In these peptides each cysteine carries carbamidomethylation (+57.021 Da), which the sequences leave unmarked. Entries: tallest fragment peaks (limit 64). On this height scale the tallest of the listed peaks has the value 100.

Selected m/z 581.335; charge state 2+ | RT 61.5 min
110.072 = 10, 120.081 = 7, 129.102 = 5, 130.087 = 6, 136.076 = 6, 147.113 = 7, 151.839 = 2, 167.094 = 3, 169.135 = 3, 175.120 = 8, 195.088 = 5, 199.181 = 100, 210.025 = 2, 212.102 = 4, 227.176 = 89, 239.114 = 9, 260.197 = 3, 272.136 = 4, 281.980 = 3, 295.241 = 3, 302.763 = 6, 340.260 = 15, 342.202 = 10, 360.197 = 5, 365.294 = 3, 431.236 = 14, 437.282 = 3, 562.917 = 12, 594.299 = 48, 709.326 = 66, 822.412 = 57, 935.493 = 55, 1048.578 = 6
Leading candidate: LLLLDYAANR
ID confidence: confident
Modifications: none; Chemical formula: C53H88N14O15; Observed mass: 1160.655 Da; Residues the ladder does not order: A8-N9
Peak assignments: 136.08 [Y immonium], 175.12 [y1], 199.18 [a2], 227.18 [b2], 272.14 [y2-NH3], 340.26 [b3], 342.20 [int. LLD], 360.20 [y3], 431.24 [y4], 594.30 [y5], 709.33 [y6], 822.41 [y7], 935.49 [y8], 1048.58 [y9]

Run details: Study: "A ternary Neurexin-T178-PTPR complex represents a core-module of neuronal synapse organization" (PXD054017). The study covers Mus musculus and Rattus norvegicus. Sample details: genotype: T178B knockdown (shRNA); treatment: affinity purification with anti-PTPRS; method: Q Exactive HF-X, HCD top25. Enzyme used for proteolysis: trypsin.